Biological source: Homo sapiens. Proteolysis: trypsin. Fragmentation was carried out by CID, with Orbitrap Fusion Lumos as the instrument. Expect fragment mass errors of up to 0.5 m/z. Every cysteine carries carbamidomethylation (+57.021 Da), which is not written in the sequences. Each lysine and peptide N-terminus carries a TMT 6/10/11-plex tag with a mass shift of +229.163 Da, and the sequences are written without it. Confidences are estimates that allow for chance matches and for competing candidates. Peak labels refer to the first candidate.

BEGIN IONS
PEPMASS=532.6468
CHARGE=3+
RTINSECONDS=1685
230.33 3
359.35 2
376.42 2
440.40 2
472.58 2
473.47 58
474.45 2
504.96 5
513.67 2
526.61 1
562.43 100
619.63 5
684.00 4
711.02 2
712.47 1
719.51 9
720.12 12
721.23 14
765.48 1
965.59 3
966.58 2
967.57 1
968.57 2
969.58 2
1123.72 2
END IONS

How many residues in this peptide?
7 amino acid residues.

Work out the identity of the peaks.
y2	473.47
y6(2+)	619.63
b4(2+)	504.96
b5	1123.72
b5(2+)	562.43
y2 isotope	474.45

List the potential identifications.
EYKEDPK
Chance of being right: 99%

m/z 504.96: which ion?
At m/z 504.96 the ion is b4(2+), which denotes the first 4 residues (EYKE), charge 2+.